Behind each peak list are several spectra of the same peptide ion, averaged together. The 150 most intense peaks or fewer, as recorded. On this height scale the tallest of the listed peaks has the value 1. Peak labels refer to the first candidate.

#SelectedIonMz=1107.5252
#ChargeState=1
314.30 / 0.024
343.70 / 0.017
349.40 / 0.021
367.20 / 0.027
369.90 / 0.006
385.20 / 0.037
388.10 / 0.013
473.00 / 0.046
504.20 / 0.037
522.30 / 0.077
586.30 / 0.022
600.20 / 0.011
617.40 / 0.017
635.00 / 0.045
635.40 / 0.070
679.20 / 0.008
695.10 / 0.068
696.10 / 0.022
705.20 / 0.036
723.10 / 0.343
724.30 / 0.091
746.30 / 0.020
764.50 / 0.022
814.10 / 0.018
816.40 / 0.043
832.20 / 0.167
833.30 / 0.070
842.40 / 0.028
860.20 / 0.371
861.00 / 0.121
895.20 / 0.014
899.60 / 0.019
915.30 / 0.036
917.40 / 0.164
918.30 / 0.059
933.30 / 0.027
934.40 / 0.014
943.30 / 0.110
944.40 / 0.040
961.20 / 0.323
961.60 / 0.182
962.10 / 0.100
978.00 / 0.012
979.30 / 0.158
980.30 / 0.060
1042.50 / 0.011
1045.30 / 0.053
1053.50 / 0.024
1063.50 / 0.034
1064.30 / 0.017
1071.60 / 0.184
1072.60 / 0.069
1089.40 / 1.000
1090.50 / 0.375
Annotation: b6 = 723.10, b7 = 860.20, b8 = 961.20, y8-NH3 = 979.30, b6-H2O = 705.20, b8-H2O = 943.30, a7 = 832.20, precursor-H2O = 1089.40, b8-H2O iso1 = 944.40, y8-NH3 iso1 = 980.30
Top candidate: Q(pyro)TMEIHHTK
Confidence: confident
Elemental formula: C47H74N14O15S
Matched intensity: 52%
Organism: Escherichia coli
Order not fixed by the main ion series: Q1-H6

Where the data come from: This sample is of Escherichia coli origin. The peptide ions were fragmented by CID. Fragments were measured at unit resolution, so match them within 0.5 m/z.